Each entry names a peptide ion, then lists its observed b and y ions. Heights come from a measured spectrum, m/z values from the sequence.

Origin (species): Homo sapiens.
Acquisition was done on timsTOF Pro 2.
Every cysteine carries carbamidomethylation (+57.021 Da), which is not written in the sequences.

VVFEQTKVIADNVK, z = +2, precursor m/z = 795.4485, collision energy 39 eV
pk 199.144 233 (b_2), pk 346.213 322 (b_3),
pk 360.224 500 (y_3), pk 475.251 222 (y_4),
pk 475.255 155 (b_4), pk 546.288 244 (y_5),
pk 659.372 999 (y_6), pk 704.361 111 (b_6),
pk 758.441 377 (y_7), pk 886.536 133 (y_8),
pk 931.525 289 (b_8), pk 987.583 322 (y_9),
pk 1044.609 233 (b_9), pk 1115.642 111 (y_10),
pk 1115.646 222 (b_10)

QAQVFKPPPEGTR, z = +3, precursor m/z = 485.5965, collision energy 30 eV
pk 200.103 500 (b_2), pk 328.162 75 (b_3),
pk 328.672 999 (y_6^2), pk 333.188 515 (y_3),
pk 377.198 447 (y_7^2), pk 462.231 298 (y_4),
pk 514.780 231 (y_9^2), pk 559.283 515 (y_5),
pk 656.336 283 (y_6), pk 753.389 626 (y_7),
pk 881.484 291 (y_8)

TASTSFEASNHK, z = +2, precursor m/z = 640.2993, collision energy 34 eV
pk 260.124 270 (b_3), pk 398.215 494 (y_3),
pk 485.247 505 (y_4), pk 556.284 729 (y_5),
pk 595.272 787 (b_6), pk 685.326 717 (y_6),
pk 832.395 999 (y_7), pk 919.427 388 (y_8),
pk 1020.474 129 (y_9), pk 1107.506 341 (y_10)

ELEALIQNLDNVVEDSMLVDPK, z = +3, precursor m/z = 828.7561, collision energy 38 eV
pk 244.166 836 (y_2), pk 359.193 999 (y_3),
pk 372.177 745 (b_3), pk 443.214 836 (b_4),
pk 458.261 654 (y_4), pk 556.298 745 (b_5),
pk 571.345 509 (y_5), pk 616.316 218 (y_11^2),
pk 669.382 745 (b_6), pk 673.337 182 (y_12^2),
pk 702.385 599 (y_6), pk 789.417 182 (y_7),
pk 797.440 218 (b_7), pk 904.444 400 (y_8),
pk 911.483 672 (b_8), pk 1021.527 182 (y_18^2),
pk 1024.567 872 (b_9), pk 1033.487 908 (y_9),
pk 1132.555 182 (y_10), pk 1352.706 182 (b_12)

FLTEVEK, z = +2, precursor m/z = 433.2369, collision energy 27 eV
pk 261.160 291 (b_2), pk 276.155 211 (y_2),
pk 375.224 295 (y_3), pk 491.250 239 (b_4),
pk 504.266 286 (y_4), pk 605.314 999 (y_5),
pk 718.398 474 (y_6)

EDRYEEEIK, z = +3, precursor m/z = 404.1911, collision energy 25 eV
pk 260.197 999 (y_2), pk 389.239 558 (y_3),
pk 401.178 666 (b_3), pk 483.748 486 (y_7^2),
pk 518.282 657 (y_4), pk 541.262 765 (y_8^2),
pk 564.241 432 (b_4), pk 647.325 216 (y_5),
pk 693.284 180 (b_5), pk 810.388 99 (y_6),
pk 822.326 234 (b_6)

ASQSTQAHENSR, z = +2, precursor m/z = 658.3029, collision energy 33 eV
pk 287.135 298 (b_3), pk 374.167 259 (b_4),
pk 376.194 451 (y_3), pk 475.215 432 (b_5),
pk 505.237 451 (y_4), pk 603.273 346 (b_6),
pk 642.295 509 (y_5), pk 674.310 365 (b_7),
pk 713.333 999 (y_6), pk 811.369 413 (b_8),
pk 841.391 355 (y_7), pk 940.412 336 (b_9),
pk 942.439 547 (y_8), pk 1029.471 413 (y_9)

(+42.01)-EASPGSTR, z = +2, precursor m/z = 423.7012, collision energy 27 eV
pk 243.098 452 (b_2), pk 276.167 698 (y_2),
pk 330.130 679 (b_3), pk 427.182 698 (b_4),
pk 484.204 641 (b_5), pk 517.273 735 (y_5),
pk 571.236 565 (b_6), pk 604.305 999 (y_6),
pk 675.342 792 (y_7)

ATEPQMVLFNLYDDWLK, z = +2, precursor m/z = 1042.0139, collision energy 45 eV
pk 260.197 480 (y_2), pk 302.135 316 (b_3),
pk 399.187 405 (b_4), pk 446.276 386 (y_3),
pk 527.246 348 (b_5), pk 561.303 297 (y_4),
pk 658.286 689 (b_6), pk 676.330 942 (y_5),
pk 757.355 999 (b_7), pk 839.393 367 (y_6),
pk 870.439 904 (b_8), pk 952.477 221 (y_7),
pk 1017.507 190 (b_9), pk 1066.520 538 (y_8),
pk 1131.550 310 (b_10), pk 1213.589 177 (y_9),
pk 1244.634 190 (b_11), pk 1326.673 392 (y_10),
pk 1425.741 76 (y_11), pk 1556.782 152 (y_12)